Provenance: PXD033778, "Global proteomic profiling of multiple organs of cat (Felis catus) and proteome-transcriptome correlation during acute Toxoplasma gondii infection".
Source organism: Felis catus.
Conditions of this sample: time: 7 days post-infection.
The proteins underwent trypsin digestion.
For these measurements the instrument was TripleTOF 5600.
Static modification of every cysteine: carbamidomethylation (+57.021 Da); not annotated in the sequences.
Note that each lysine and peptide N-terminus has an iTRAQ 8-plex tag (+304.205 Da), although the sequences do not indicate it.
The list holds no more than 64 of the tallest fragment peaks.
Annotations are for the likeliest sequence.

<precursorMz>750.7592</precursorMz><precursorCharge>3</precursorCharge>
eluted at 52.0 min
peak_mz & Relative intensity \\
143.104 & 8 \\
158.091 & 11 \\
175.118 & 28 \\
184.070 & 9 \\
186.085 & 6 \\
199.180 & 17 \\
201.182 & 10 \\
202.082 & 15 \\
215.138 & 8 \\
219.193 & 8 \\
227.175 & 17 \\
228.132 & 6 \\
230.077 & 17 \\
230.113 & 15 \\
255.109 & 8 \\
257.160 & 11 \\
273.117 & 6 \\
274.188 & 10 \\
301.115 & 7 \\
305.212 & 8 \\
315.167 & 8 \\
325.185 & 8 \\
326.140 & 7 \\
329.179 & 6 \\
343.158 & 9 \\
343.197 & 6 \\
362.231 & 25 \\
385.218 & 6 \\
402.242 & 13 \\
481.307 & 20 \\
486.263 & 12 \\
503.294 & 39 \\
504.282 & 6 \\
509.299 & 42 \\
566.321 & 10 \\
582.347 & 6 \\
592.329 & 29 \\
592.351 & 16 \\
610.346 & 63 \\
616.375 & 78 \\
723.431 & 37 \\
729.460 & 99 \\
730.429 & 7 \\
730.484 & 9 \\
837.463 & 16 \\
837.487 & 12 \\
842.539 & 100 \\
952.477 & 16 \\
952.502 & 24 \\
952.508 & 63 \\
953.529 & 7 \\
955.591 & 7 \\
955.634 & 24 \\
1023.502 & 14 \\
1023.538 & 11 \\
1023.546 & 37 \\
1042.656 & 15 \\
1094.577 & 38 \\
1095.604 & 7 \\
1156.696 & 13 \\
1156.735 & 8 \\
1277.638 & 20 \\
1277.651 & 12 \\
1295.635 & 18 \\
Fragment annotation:
y1: 175.118
y2: 274.188
y3: 402.242
y4: 503.294
y5: 616.375
y6: 729.460
y7: 842.539
y8: 955.634
y9: 1042.656
y10: 1156.696
b1: 362.231
b2: 509.299
b3: 610.346
b4: 723.431
b5: 837.487
b6: 952.502
b7: 1023.538
b8: 1094.577
b10: 1295.635
y1-NH3: 158.091
y2-NH3: 257.160
y3-NH3: 385.218
y4-NH3: 486.263
b3-H2O: 592.329
b10-H2O: 1277.638
a2: 481.307
a3: 582.347
int(NS-H2O): 184.070
int(AN): 186.085
int(LL-CO): 199.180
int(NS): 202.082
int(TL): 215.138
int(LL): 227.175
int(LN): 228.132
int(ND): 230.077
int(TQ): 230.113
int(ANS-H2O): 255.109
int(ANS): 273.117
int(NDA): 301.115
int(NSL): 315.167
int(ITQ-H2O): 325.185
int(TLN): 329.179
int(LND): 343.158
int(ITQ): 343.197
cleaved tag: 305.212
Peptide call: GFTLNDAANSLLIITQVR, very strong
PTMs: only the fixed ones
Calculated mass: 2249.2686 Da
Intensity explained: 79%
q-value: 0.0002
Observed mass: 2249.256 Da
Order not shown by the fragments: none